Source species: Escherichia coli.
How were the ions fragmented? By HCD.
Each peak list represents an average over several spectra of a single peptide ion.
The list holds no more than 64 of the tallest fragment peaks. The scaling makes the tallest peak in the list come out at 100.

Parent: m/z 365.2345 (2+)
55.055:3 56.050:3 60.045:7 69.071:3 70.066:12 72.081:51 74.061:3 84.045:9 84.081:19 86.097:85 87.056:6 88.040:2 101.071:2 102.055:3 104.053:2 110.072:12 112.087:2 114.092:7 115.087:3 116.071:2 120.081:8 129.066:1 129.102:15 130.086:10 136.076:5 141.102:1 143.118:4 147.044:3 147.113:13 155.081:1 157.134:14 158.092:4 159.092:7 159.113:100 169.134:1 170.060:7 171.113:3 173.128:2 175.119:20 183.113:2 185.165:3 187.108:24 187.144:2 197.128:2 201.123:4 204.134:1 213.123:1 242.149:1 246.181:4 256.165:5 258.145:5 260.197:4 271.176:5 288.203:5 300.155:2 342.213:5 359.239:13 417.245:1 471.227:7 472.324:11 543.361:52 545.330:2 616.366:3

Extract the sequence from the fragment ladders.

The precursor at m/z 365.2345 with charge 2+ has a neutral mass of 728.454 Da.

y ions, from the C-terminus, starting at water plus a proton (19.018):
y1 175.119: +156.101 = R
y2 288.203: +113.084 = L/I
y3 359.239: +71.036 = A
y4 472.324: +113.085 = L/I
y5 543.361: +71.037 = A
Last y ion to whole peptide (MH+): 186.10 = a gap that could be S + V

The b-ion series, read from the N-terminus, with a start of 1.007 (one proton):
b2 187.108: +186.101 = a gap that could be S + V
b3 258.145: +71.037 = A

That gives [186.101 Da]ALALR; these steps do not settle the rest. Read L as L or I.

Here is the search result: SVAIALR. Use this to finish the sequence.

The gap of 186.101 is SV, calculated 186.100.
Total: 728.454 Da calculated, 728.454 Da from the precursor.

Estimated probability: 99%
Ion assignments: 60.05 a1, 72.08 imm(V), 86.10 imm(L/I), 112.09 imm(R-17), 143.12 int VA-28, 158.09 y1-17, 159.11 a2, 171.11 int VA, 175.12 y1, 187.11 b2, 256.17 int AIA, 258.15 b3, 271.18 y2-17, 288.20 y2, 342.21 y3-17, 359.24 y3, 472.32 y4, 543.36 y5